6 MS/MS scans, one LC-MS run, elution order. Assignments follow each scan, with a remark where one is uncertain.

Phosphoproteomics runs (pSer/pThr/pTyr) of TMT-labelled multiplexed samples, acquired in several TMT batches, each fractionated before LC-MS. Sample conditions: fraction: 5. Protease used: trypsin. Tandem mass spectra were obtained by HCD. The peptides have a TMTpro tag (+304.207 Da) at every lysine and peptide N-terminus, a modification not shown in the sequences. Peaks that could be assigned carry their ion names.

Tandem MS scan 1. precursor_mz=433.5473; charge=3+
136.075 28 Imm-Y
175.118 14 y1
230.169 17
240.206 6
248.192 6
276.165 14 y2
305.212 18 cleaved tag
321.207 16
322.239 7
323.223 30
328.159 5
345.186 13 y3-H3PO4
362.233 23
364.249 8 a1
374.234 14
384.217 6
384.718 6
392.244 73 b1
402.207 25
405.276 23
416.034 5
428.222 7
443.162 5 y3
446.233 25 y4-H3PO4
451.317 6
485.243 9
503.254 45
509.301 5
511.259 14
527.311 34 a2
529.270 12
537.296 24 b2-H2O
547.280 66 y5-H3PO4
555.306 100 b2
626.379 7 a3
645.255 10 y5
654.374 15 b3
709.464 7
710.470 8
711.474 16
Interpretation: SYVTTS[Phospho]TR
ID confidence: 90%

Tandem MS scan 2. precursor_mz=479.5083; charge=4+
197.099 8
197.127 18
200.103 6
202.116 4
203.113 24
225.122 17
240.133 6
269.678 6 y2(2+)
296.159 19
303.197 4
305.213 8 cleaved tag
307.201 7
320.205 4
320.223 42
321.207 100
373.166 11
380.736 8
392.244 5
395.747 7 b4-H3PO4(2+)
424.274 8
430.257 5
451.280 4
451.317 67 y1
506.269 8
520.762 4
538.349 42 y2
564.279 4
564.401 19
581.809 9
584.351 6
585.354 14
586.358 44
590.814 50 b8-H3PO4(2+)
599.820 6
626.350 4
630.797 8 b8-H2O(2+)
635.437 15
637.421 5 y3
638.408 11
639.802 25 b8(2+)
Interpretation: RIS[Phospho]FSTSDVSK
ID confidence: 40%
Competing matches: RISFS[Phospho]TSDVSK (prob. 10%); RISFSTS[Phospho]DVSK (prob. 10%); RISFST[Phospho]SDVSK (prob. 5%)
These differ only in where the modification sits.

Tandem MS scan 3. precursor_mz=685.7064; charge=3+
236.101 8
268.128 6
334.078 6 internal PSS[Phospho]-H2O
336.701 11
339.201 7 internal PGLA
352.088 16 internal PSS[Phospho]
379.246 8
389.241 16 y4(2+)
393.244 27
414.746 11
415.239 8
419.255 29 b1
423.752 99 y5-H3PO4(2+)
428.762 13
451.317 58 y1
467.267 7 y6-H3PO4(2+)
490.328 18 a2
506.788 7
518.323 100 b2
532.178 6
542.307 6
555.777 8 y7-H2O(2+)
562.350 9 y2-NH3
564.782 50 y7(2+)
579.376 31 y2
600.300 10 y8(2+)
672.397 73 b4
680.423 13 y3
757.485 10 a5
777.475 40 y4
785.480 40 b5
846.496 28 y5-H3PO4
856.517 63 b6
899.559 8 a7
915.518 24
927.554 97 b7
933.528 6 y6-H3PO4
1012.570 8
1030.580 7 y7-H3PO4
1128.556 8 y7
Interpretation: NVPGLAAPSS[Phospho]PTQK
ID confidence: 95%

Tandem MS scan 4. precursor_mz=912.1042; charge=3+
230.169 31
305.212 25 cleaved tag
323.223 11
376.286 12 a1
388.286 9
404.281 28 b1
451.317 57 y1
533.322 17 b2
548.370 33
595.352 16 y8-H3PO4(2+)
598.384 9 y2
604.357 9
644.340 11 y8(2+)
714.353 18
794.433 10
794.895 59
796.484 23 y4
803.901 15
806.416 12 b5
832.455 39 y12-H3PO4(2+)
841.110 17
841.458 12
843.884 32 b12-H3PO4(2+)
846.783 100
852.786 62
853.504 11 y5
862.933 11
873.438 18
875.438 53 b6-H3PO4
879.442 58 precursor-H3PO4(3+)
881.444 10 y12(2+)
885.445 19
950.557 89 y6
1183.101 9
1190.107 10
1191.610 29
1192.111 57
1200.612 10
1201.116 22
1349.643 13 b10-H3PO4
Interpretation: VEGSES[Phospho]PYVDRT[Phospho]PGPTFK
ID confidence: 98%

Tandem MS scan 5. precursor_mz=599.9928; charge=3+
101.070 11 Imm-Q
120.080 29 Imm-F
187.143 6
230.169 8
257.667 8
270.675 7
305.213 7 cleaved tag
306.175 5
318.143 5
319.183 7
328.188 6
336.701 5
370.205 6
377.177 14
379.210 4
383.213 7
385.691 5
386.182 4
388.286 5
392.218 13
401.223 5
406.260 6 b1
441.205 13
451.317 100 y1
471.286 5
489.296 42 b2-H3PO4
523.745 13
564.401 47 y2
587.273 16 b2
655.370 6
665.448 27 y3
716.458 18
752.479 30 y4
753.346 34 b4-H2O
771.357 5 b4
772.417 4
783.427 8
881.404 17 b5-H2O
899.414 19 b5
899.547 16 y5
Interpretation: TT[Phospho]PSQFSTLK
ID confidence: 98%

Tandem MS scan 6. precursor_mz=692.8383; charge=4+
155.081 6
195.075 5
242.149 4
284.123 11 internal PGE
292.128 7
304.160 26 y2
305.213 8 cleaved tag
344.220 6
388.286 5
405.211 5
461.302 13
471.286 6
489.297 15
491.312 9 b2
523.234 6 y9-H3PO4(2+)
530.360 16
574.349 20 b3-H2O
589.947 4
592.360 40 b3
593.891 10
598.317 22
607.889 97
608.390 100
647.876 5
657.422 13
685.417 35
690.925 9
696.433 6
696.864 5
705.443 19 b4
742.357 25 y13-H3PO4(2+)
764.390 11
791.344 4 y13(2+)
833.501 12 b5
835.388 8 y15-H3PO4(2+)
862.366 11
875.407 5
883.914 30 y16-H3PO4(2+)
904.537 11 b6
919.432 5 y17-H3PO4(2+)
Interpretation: SVTIQAPGEPLLDNES[Phospho]TRGDER
ID confidence: 55%
Competing matches: SVTIQAPGEPLLDNEST[Phospho]RGDER (prob. 25%)
These differ only in where the modification sits.